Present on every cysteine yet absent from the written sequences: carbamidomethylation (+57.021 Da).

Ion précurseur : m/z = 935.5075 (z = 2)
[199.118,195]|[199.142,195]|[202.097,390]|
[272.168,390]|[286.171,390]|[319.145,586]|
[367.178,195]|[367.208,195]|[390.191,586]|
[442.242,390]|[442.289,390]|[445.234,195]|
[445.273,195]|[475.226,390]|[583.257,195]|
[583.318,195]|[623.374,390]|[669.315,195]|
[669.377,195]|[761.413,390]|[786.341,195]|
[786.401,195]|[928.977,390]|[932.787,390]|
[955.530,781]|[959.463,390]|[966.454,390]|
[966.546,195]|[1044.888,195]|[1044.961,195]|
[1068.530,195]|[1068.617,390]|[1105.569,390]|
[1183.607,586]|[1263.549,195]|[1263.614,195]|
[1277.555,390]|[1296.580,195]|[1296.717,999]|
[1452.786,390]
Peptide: GFNVGVLDIDLTGPSLPR
Probability correct: 90%
Modified residues: none
Formula: C84H136N22O26
Precursor error: +0.4 ppm
Intensity explained: 32%
Measured neutral mass: 1869.000 Da
Order taken from the database: G1-N3, L7-D8, D10-L16, P17-R18
Explained peaks:
272.168  y2
319.145  b3
475.226  b5
583.318  y11-H2O^2
669.377  b7-H2O
955.530  y9
1068.617  y10
1296.717  y12
1452.786  y14

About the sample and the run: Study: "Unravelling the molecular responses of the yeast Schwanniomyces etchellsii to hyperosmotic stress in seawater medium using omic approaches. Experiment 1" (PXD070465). Experimental condition: organism: Schwanniomyces etchellsii; strain: CECT 11406; material: yeast cells. Digestion of the proteins employed trypsin. Spectra were acquired on TripleTOF 6600+.